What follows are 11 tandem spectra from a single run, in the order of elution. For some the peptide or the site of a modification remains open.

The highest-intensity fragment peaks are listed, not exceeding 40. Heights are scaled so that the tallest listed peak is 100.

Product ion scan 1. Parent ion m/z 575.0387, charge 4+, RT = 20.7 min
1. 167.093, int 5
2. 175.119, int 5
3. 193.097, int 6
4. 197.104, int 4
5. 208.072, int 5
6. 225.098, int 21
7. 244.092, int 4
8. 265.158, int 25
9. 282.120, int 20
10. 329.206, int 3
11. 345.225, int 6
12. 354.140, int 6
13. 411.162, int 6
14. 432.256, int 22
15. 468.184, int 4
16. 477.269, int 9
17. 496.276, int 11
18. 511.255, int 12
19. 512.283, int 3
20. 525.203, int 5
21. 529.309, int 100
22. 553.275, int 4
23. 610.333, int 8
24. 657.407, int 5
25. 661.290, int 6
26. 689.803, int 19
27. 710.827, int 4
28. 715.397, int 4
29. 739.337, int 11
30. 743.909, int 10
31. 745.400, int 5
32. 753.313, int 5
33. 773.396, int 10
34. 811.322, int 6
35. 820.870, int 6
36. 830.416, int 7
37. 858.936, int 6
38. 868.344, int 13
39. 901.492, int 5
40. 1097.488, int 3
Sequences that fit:
#1 SHENID(cam)DPARADVYKPSLGR: speculative, 35%
#2 SH(cam)ENIDDPARADVYKPSLGR: speculative, 15%
#3 (cam)-SHENIDDPARADVYKPSLGR: speculative, 10%
#4 SHE(cam)NIDDPARADVYKPSLGR: speculative, 10%
Interpreted peaks (best match):
mz,ion
175.119,y1
197.104,a2
225.098,b2
244.092,int. EN
265.158,y5 2+
329.206,y6 2+
345.225,y3
354.140,b3
432.256,y4
468.184,b4
477.269,y13 3+
512.283,y5-NH3
529.309,y5
553.275,y19 4+
610.333,int. PARADV
657.407,y6
689.803,b12 2+
715.397,y13 2+
739.337,b13 2+
753.313,b6
820.870,b14 2+
858.936,y15 2+
868.344,b7

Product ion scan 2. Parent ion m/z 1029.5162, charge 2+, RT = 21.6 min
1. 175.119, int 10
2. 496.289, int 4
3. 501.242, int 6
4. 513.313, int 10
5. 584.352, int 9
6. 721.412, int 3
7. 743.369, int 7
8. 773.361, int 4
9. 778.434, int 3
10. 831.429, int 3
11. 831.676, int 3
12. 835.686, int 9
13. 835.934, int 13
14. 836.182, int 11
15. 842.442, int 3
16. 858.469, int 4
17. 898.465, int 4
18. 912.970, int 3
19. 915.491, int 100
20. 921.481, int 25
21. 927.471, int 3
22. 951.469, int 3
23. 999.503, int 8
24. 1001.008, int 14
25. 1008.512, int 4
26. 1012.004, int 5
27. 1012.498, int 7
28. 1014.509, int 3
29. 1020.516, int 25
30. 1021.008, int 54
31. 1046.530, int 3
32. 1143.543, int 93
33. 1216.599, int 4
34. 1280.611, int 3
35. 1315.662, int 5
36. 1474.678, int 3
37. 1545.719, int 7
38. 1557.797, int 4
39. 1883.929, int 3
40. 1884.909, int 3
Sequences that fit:
#1 SEAGRIEVWDHH(cam)APQLR: fair, 70%
#2 SEAGRIEVWDH(cam)HAPQLR: speculative, 5%
Interpreted peaks (best match):
mz,ion
175.119,y1
496.289,y4-NH3
501.242,b5
513.313,y4
584.352,y5
743.369,b7
773.361,b13 2+
778.434,y6
842.442,b8
898.465,y7-NH3
912.970,y15-NH3 2+
915.491,y7
921.481,y15 2+
1012.498,y8-H2O
1020.516,parent-H2O 2+
1021.008,parent-NH3 2+
1143.543,b10
1216.599,y9
1280.611,b11
1315.662,y10
1474.678,b12
1545.719,b13
1557.797,y12
1883.929,b16

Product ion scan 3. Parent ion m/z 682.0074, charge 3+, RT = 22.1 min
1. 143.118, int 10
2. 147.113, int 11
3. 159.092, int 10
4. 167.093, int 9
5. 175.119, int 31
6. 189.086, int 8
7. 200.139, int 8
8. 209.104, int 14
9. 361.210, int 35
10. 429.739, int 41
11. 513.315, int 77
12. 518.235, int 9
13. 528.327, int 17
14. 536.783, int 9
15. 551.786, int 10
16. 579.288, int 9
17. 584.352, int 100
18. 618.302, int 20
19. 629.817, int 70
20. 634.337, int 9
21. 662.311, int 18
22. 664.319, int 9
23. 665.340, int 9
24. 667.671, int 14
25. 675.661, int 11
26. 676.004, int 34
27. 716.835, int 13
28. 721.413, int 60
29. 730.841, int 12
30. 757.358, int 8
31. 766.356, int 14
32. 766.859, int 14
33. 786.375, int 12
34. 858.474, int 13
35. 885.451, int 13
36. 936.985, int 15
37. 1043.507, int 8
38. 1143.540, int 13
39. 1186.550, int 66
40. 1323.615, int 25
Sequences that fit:
#1 (cam)-SEGGRIEVWDHHAPQLR: speculative, 35%
Interpreted peaks:
mz,ion
159.092,W immonium
175.119,y1
209.104,int. HA
361.210,y6 2+
429.739,y7 2+
513.315,y4
584.352,y5
662.311,b11 2+
676.004,parent-H2O 3+
721.413,y6
730.841,b12 2+
757.358,b13-H2O 2+
766.356,b13 2+
766.859,b13 2+ isotope
786.375,b7
858.474,y7
885.451,b8
1186.550,b10
1323.615,b11

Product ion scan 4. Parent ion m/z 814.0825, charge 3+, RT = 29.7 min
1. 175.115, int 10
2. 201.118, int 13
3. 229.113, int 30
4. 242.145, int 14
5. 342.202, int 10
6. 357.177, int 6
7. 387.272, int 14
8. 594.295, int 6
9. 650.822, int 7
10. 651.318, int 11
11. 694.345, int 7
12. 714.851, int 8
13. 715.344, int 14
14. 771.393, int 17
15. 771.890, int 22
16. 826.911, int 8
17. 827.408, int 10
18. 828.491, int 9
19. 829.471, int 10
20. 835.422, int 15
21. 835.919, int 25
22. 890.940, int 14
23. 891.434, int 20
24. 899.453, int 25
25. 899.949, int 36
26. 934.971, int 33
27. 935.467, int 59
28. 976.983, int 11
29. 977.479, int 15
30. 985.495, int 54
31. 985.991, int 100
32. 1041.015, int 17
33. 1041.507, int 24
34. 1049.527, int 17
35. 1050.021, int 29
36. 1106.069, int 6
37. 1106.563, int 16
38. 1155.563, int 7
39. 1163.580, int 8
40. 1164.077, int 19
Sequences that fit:
#1 IDLQTAQQLQNQDDNRGN(deam)IVR: tentative, 60%
#2 IDLQTAQQLQNQDDN(deam)RGNIVR: speculative, 25%
#3 IDLQTAQQLQNQ(deam)DDNRGNIVR: speculative, 5%
Interpreted peaks (best match):
mz,ion
342.202,b3
357.177,int. DLQ
387.272,y3
594.295,y10 2+
651.318,y11 2+
715.344,y12 2+
771.890,y13 2+
826.911,y14-H2O 2+
827.408,y14-NH3 2+
829.471,y7
835.919,y14 2+
890.940,y15-H2O 2+
891.434,y15-NH3 2+
899.949,y15 2+
935.467,y16 2+
976.983,y17-H2O 2+
977.479,y17-NH3 2+
985.991,y17 2+
1041.015,y18-H2O 2+
1041.507,y9-H2O
1050.021,y18 2+
1106.563,y19 2+
1155.563,y20-NH3 2+
1164.077,y20 2+

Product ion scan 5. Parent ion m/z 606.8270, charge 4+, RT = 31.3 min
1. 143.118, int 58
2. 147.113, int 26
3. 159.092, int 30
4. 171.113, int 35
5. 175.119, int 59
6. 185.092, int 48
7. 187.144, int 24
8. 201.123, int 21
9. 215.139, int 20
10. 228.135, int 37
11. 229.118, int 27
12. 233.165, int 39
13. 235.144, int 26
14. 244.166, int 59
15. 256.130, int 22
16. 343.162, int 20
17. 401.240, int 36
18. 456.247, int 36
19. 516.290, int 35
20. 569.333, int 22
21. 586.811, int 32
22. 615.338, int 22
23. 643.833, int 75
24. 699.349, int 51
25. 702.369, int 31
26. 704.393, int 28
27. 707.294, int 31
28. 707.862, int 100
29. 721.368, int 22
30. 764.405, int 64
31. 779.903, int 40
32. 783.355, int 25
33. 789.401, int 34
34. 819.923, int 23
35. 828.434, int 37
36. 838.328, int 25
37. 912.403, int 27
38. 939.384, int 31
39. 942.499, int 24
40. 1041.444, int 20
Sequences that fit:
#1 IDVQLAQQLQNQQDSRGNIVR isolated at M+1: firm, 98%
Theoretical neutral mass: 2422.2677 Da
Explained intensity: 45%
Backbone bonds with an ion: 10 of 20
Interpreted peaks:
mz,ion
175.119,y1
201.123,a2
228.135,int. VQ
229.118,b2
343.162,int. DVQ
401.240,y7 2+
456.247,b4
569.333,b5
586.811,y10 2+
643.833,y11 2+
699.349,y12-NH3 2+
707.862,y12 2+
764.405,y13 2+
819.923,y14-NH3 2+
828.434,y14 2+

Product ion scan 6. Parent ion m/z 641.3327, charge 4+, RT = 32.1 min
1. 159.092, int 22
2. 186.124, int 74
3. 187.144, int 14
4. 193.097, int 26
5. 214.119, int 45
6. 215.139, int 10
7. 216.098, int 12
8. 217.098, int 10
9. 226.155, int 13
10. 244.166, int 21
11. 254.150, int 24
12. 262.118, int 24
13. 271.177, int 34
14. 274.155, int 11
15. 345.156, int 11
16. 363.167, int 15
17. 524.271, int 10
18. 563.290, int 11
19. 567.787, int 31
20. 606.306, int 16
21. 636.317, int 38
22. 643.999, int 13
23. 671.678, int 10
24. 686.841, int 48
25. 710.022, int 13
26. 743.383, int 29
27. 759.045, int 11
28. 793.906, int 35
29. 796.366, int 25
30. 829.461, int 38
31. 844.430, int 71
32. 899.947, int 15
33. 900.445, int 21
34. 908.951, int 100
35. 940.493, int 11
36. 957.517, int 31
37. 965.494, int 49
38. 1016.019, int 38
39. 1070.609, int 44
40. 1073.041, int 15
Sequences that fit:
#1 (carb)-VKFNTLETTLTHSSGPASYGRPR: speculative, 35%
#2 VK(carb)FNTLETTLTHSSGPASYGRPR: speculative, 5%
Interpreted peaks (best match):
mz,ion
187.144,int. TL-CO
215.139,int. TL
216.098,int. NT
254.150,b2-NH3
262.118,int. FN
271.177,b2
345.156,int. FNT-H2O
363.167,int. FNT
524.271,y10 2+
563.290,y16 3+
567.787,y11 2+
606.306,y17 3+
636.317,y12 2+
643.999,y18 3+
686.841,y13 2+
743.383,y14 2+
793.906,y15 2+
844.430,y16 2+
899.947,y17-H2O 2+
900.445,y17-NH3 2+
908.951,y17 2+
965.494,y18 2+
1016.019,y19 2+
1073.041,y20 2+

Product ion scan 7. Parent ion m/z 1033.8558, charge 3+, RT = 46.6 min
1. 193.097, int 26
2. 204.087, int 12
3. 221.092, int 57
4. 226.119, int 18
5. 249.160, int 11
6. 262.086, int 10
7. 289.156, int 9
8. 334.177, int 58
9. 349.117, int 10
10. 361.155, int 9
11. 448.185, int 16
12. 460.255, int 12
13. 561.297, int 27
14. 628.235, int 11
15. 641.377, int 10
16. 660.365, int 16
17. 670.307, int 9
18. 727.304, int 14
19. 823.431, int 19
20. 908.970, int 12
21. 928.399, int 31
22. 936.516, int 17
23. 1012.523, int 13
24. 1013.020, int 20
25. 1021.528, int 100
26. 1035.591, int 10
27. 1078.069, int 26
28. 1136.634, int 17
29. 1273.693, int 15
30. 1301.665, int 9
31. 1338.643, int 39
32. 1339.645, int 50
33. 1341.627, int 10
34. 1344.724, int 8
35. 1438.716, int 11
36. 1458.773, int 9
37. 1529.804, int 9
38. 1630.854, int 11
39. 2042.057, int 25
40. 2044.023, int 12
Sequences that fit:
#1 GYLYSGGM(ox)VLPQWTANAHTVLYVTGGQAK isolated at M+1: firm, 99%
Theoretical neutral mass: 3097.5331 Da
Explained intensity: 70%
Backbone bonds with an ion: 18 of 28
Interpreted peaks:
mz,ion
193.097,a2
221.092,b2
226.119,int. PQ
262.086,int. GGM(ox)
334.177,b3
349.117,int. SGGM(ox)
361.155,int. GGM(ox)V
460.255,y5
561.297,y6
660.365,y7
823.431,y8
908.970,y17 2+
936.516,y9
1012.523,y19-H2O 2+
1013.020,y19-NH3 2+
1021.528,y19 2+
1035.591,y10
1078.069,y20 2+
1136.634,y11
1273.693,y12
1301.665,y25 2+
1344.724,y13
1458.773,y14
1529.804,y15
1630.854,y16
2042.057,y19

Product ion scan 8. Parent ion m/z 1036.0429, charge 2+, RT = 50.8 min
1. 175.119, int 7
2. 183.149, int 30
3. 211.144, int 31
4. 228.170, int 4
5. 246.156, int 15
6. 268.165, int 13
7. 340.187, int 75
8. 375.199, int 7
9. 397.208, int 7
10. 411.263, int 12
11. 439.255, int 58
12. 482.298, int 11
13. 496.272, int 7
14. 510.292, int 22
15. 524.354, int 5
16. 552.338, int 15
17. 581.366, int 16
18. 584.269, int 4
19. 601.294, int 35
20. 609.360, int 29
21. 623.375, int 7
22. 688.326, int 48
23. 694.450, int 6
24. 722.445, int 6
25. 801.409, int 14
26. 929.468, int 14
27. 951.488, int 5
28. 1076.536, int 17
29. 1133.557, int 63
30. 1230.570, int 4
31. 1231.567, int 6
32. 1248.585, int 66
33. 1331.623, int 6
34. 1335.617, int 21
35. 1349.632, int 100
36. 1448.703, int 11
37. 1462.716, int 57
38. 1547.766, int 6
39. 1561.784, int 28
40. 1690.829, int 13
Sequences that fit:
#1 GLPLEVITN(deam)GFQISPEEAR: firm, 99%
Theoretical neutral mass: 2070.0633 Da
Explained intensity: 91%
Backbone bonds with an ion: 15 of 18
Interpreted peaks:
mz,ion
175.119,y1
183.149,int. LP-CO
211.144,int. LP
246.156,y2
268.165,b3
340.187,int. PLE
375.199,y3
439.255,int. PLEV
482.298,a5
510.292,b5
552.338,int. PLEVI
581.366,a6
584.269,y5-NH3
601.294,y5
609.360,b6
688.326,y6
694.450,a7
722.445,b7
801.409,y7
929.468,y8
1076.536,y9
1133.557,y10
1230.570,y11-H2O
1231.567,y11-NH3
1248.585,y11
1331.623,y12-H2O
1349.632,y12
1462.716,y13
1561.784,y14
1690.829,y15

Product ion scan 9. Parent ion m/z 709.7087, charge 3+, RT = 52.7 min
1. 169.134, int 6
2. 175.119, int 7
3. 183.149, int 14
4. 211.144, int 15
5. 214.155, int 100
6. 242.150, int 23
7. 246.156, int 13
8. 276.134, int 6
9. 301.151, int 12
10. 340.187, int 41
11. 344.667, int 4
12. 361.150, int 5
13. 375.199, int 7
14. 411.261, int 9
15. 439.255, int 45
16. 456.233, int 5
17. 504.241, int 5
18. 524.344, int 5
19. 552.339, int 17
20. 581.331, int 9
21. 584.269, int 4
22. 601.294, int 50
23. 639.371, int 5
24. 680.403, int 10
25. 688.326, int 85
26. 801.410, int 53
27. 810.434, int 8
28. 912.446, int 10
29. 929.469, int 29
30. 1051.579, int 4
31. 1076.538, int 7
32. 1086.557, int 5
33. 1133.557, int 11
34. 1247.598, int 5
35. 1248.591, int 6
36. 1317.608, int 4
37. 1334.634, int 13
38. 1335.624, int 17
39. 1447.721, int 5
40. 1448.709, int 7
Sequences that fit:
#1 (cam)-ALPLEVISNGFQISPEEAR: fair, 65%
Interpreted peaks:
mz,ion
175.119,y1
183.149,int. LP-CO
211.144,int. LP
214.155,a2
242.150,b2
246.156,y2
276.134,int. FQ
301.151,y5 2+
340.187,int. PLE
344.667,y6 2+
375.199,y3
439.255,int. PLEV
456.233,y8-H2O 2+
504.241,y4
552.339,int. PLEVI
581.331,b5
584.269,y5-NH3
601.294,y5
639.371,int. PLEVIS
680.403,b6
688.326,y6
801.410,y7
912.446,y8-NH3
929.469,y8
1051.579,b10
1076.538,y9
1133.557,y10
1247.598,y11
1248.591,y11 isotope
1317.608,y12-NH3
1334.634,y12
1447.721,y13

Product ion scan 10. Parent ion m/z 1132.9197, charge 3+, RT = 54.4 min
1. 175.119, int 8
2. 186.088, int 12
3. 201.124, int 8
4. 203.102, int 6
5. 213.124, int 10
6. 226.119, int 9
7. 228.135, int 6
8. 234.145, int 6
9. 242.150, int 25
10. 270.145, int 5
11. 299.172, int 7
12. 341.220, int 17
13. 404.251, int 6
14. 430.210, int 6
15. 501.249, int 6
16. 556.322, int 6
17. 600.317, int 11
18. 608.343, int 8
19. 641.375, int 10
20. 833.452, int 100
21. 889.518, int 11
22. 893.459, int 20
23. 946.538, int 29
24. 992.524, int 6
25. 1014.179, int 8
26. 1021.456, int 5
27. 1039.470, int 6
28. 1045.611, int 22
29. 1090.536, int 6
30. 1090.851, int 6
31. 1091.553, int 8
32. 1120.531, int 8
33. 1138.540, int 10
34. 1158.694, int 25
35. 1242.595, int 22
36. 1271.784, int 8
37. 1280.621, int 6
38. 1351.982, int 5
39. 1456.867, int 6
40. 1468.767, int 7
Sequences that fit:
#1 IQVVDDN(-nh3)GQSVFNEQVGQGQIIVIPQGFAVSK: speculative, 25%
#2 IQVVDDNGQ(-nh3)SVFNEQVGQGQIIVIPQGFAVSK: speculative, 10%
Interpreted peaks (best match):
mz,ion
186.088,int. GQ
226.119,int. PQ
228.135,int. QV
234.145,y2
242.150,b2
299.172,int. GQI
341.220,b3
404.251,y4
430.210,int. PQGF
501.249,int. PQGFA
600.317,int. PQGFAV
608.343,y6
833.452,y8
946.538,y9
1021.456,b10-H2O
1039.470,b10
1045.611,y10
1120.531,b11-H2O
1138.540,b11
1158.694,y11
1271.784,y12
1456.867,y14

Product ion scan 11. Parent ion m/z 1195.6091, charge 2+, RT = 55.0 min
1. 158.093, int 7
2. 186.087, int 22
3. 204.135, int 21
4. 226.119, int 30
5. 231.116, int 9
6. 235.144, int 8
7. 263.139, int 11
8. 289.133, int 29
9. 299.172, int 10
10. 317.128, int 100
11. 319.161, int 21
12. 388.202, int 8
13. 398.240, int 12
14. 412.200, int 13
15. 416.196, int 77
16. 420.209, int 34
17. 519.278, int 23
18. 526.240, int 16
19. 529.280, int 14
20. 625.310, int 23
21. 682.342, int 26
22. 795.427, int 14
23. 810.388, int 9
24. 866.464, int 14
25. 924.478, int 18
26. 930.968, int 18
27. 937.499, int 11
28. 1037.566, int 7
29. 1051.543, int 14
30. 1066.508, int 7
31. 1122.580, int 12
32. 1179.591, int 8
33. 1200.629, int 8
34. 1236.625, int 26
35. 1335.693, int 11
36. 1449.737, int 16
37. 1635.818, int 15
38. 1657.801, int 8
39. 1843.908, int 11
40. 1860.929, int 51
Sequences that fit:
#1 NAMVLPQWNVNANAALYVTN(deam)GK isolated at M+1: good, 90%
Theoretical neutral mass: 2388.1896 Da
Explained intensity: 89%
Backbone bonds with an ion: 18 of 21
Interpreted peaks:
mz,ion
158.093,a2
186.087,b2
204.135,y2
226.119,int. PQ
231.116,int. MV
235.144,int. YV-CO
263.139,int. YV
289.133,a3
317.128,b3
319.161,y3
388.202,a4
412.200,int. PQW
416.196,b4
420.209,y4
519.278,y5
526.240,int. PQWN
529.280,b5
625.310,int. PQWNV
682.342,y6
795.427,y7
866.464,y8
930.968,y17 2+
937.499,y9
1051.543,y10
1122.580,y11
1236.625,y12
1335.693,y13
1449.737,y14
1635.818,y15
1843.908,y17-NH3
1860.929,y17

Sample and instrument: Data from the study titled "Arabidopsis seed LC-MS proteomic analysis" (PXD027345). Source species: Arabidopsis thaliana. The study follows total protein levels in Arabidopsis seeds at five physiological stages of germination: dry seed and 6, 26, 48 and 72 hours after imbibition, each in three biological replicates. The proteome was compared with total and polysome-associated mRNA from the same extracts to test whether changes in polysome association precede changes in protein abundance. Freeze-dried seeds extracted in Tris/sucrose/KCl/MgCl2 buffer with cycloheximide and chloramphenicol; chloroform/methanol precipitation; tryptic digest; Oasis HLB SPE cleanup; nanoAcquity 2-D UPLC coupled to Q Exactive HF. Sample conditions: strain: Columbia-0; material: germinating seeds; genotype: wild type; extract: total protein, chloroform/methanol precipitation, tryptic digest. Proteolytic enzyme: trypsin. Spectra from Q Exactive HF, fragmentation method HCD.